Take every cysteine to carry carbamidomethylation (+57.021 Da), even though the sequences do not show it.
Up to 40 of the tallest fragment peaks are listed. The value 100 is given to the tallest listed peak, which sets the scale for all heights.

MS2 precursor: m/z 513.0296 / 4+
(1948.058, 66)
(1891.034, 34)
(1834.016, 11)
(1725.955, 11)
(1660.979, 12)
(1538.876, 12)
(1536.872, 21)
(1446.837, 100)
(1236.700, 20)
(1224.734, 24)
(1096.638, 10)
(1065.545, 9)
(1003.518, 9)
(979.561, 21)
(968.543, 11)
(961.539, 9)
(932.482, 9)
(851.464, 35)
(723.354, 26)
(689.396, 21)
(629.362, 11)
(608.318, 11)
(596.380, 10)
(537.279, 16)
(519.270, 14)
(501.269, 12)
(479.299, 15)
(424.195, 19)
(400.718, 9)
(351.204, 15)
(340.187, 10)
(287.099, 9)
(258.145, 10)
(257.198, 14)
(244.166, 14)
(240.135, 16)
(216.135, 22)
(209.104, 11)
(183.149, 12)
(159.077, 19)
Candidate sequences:
1) TGGGDSKPIEKKKEDKKGF, 99%
Elemental formula: C89H149N25O30
Share of listed intensity explained: 59%
Cleavages seen: 9 of 18
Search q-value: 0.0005
Protein match: ADP/ATP translocase (ant-1.3, G5EFW8)
Organism: Caenorhabditis elegans
Residues whose order the peaks leave open: G4-K7, P8-I9, E10-K11, K13-D15, K17-F19
Peaks accounted for: 351.204: y3, 479.299: y4, 851.464: y7, 979.561: y8, 1236.700: y10, 1446.837: y12, 1834.016: y16, 1891.034: y17, 1948.058: y18, 159.077: b2, 216.135: int. SK, 240.135: int. EK-H2O, 257.198: int. KK, 258.145: int. EK, 287.099: int. GGGD, 340.187: int. PIE, 501.269: int. KKED, 596.380: int. PIEKK

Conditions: The specimen is from Caenorhabditis elegans. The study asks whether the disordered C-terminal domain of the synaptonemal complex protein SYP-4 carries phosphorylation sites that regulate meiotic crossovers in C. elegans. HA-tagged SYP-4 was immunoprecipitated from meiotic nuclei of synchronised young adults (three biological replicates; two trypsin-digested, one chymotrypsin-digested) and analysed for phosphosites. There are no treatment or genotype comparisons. Experimental condition: strain: syp-4::ha(ie29); gfp::cosa-1(meIs8); genotype: HA-tagged SYP-4, GFP-tagged COSA-1; material: meiotic nuclei from germline; time: young adult (48 hours after L1); medium: peptone-enriched nematode growth medium with E. coli OP50; treatment: bait: anti-HA antibody (SYP-4::HA); extract: anti-HA immunoprecipitation, in-gel digestion. Proteins were proteolysed with chymotrypsin.